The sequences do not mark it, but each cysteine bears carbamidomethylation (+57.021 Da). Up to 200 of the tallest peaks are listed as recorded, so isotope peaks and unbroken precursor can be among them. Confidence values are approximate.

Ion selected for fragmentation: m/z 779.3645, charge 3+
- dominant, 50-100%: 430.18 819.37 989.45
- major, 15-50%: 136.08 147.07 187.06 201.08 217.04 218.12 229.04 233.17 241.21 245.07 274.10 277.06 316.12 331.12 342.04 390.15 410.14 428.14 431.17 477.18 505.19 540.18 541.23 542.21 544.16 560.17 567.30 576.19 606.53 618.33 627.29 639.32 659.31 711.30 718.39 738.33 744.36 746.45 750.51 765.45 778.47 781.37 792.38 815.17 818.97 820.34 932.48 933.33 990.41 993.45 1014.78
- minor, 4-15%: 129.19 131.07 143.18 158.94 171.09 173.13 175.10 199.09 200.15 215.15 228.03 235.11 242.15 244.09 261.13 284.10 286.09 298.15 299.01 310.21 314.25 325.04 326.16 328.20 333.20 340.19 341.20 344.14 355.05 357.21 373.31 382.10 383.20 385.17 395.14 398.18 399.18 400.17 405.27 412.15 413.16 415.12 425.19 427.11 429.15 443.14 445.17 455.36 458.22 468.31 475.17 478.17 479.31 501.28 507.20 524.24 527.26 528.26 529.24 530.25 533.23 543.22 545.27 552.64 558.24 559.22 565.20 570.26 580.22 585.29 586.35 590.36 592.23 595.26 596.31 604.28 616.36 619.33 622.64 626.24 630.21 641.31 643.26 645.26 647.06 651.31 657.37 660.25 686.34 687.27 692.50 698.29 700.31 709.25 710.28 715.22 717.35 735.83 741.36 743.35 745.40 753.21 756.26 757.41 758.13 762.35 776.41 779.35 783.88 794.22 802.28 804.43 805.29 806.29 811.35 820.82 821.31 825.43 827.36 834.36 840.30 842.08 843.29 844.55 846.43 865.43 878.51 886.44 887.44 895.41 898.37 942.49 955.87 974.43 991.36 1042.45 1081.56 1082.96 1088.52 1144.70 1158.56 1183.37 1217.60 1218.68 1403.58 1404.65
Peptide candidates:
* DEAPMLYIGEEVGICTQPDAK - confident
PTMs: only the fixed ones; Chemical formula: C100H158N24O36S2; Calculated monoisotopic mass: 2335.0712 Da; Mass error: +0.2 ppm; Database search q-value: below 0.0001; Protein: D-fructose 1,6-bisphosphatase class 2/sedoheptulose 1,7-bisphosphatase (Tery_0948, Q117I5); Observed mass: 2335.072 Da; Stretches of unproven order: D1-E2, P4-M5, Y7-I8, G9-E10
Peaks accounted for:
147.07 y1+
218.12 y2+
333.20 y3+
430.18 y4+
558.24 y5+
659.31 y6+
819.37 y7+
932.48 y8+
989.45 y9+
1088.52 y10+
1217.60 y11+
1403.58 y13+
245.07 b2+
316.12 b3+
544.16 b5+
657.37 b6+
933.33 b8+
200.15 y2-H2O+
541.23 y5-NH3+
641.31 y6-H2O+
395.14 b4-H2O+
217.04 a2+
802.28 b7-H2O+ or y7-NH3+
136.08 Y immonium
431.17 y4+ 13C
660.25 y6+ 13C

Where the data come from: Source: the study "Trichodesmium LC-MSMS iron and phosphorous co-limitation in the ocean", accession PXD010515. Sample: Trichodesmium erythraeum IMS101. The sample: strain: IMS101. Proteins were subjected to digestion with trypsin. Measurements were performed with Orbitrap Fusion as the instrument. MS2 resolution: low (0.5 m/z tolerance).